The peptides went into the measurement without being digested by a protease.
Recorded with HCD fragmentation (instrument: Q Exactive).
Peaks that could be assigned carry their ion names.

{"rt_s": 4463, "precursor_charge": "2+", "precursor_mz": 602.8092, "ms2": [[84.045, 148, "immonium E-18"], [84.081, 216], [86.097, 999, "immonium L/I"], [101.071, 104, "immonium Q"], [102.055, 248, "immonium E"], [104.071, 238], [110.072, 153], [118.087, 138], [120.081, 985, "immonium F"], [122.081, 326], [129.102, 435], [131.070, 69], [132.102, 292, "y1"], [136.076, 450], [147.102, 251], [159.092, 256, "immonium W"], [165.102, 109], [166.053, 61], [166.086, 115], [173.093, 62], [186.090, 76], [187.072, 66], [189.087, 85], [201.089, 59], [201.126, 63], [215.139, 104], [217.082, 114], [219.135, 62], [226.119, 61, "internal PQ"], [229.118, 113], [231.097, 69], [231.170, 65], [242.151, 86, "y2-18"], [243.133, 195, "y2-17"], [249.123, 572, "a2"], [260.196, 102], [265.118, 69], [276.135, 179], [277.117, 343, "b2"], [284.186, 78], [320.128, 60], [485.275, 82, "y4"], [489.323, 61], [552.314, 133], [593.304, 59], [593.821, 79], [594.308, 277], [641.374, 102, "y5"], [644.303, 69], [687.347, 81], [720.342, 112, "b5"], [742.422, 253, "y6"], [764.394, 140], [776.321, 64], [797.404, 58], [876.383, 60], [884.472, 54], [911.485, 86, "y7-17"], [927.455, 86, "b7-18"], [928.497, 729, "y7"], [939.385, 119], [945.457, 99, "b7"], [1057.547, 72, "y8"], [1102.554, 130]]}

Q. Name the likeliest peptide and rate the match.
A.
1. FEWTRPQQL, probability 99%

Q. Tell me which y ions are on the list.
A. y1, y4, y5, y6, y7 and y8.

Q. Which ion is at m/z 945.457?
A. The m/z 945.457 peak is b7, meaning the first 7 residues (FEWTRPQ), charge 1+.